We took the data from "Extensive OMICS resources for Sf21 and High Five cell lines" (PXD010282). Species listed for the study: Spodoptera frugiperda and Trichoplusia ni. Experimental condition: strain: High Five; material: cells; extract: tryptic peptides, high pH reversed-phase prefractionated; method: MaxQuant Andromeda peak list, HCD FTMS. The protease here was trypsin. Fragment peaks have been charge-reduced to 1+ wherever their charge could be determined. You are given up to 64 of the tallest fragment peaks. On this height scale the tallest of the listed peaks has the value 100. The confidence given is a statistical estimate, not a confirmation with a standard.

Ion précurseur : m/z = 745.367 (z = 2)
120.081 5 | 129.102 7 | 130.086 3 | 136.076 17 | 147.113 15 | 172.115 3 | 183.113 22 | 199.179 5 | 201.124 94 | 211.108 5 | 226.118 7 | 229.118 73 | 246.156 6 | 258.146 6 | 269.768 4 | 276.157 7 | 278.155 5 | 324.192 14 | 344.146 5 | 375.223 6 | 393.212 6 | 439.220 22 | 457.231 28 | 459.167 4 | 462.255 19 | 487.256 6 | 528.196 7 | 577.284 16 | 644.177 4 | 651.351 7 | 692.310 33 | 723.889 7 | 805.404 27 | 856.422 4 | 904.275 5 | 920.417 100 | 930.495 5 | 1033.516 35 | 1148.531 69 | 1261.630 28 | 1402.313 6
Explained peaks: y1-18 = 129.10, y1-17 = 130.09, y1 = 147.11, a2 = 201.12, b2-18 = 211.11, b2 = 229.12, y2-18 = 258.15, y2 = 276.16, b3-18 = 324.19, DID internal = 344.15, y3 = 375.22, b4-18 = 439.22, b4 = 457.23, y4 = 462.26, y5 = 577.28, y6 = 692.31, y7 = 805.40, y8 = 920.42, y9 = 1033.52, y10 = 1148.53, y11 = 1261.63
Proposed sequence: EVLDIDIDDSVEK [99%]
PTMs: none
Theoretical neutral mass: 1488.7195 Da
Intensity explained: 82%
Cleavages seen: 11 of 12
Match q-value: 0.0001